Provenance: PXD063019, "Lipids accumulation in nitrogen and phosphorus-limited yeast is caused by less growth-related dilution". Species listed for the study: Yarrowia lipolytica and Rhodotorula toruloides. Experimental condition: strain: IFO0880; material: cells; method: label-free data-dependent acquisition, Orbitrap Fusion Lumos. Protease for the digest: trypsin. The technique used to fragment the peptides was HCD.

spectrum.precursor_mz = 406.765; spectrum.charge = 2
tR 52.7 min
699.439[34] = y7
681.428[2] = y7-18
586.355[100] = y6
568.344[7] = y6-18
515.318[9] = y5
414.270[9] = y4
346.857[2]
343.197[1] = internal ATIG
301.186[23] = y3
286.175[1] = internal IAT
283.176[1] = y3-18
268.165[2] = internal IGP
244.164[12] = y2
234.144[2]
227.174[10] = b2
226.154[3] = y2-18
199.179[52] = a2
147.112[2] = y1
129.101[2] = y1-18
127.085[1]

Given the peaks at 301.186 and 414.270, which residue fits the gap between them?
A residue mass of 113.084, that of leucine or isoleucine (L/I), matches the observed gap of 113.084.

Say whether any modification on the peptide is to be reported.
No, none.

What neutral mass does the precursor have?
From (m/z − 1.00728) × 2 we get 811.515 Da.

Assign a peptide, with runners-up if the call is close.
IIATIGPK
Estimated confidence: 99%
Also possible: none close

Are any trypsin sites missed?
Zero.

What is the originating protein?
Pyruvate kinase (Rt10032_c21g6476, A0A511KQ11, Rhodotorula toruloides), residues 78 to 85 (shared; other genes: 2).